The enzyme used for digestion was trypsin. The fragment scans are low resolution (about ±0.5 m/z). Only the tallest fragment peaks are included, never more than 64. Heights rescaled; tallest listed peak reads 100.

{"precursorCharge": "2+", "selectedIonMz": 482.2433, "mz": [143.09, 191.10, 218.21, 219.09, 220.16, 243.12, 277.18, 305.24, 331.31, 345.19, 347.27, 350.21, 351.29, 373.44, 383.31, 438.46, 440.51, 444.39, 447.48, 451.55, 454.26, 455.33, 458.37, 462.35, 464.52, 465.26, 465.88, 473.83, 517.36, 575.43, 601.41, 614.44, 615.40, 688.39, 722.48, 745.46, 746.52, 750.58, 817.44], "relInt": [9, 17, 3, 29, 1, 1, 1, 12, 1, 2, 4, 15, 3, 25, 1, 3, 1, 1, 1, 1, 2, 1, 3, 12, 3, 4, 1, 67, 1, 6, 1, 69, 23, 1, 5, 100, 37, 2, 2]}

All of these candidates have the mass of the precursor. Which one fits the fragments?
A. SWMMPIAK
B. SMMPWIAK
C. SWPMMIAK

B
b and y ions matched to peaks: 6 for A, 11 for B and 7 for C.

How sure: confident
Marked peaks: 218.21 y2 +AK; 331.31 y3 +I; 614.44 y5 +PW; 745.46 y6 +M; 373.44 y6++; 219.09 b2 +SM; 350.21 b3 +M; 817.44 b7; 191.10 a2; 351.29 b3 M+1; 615.40 y5 M+1; 746.52 y6 M+1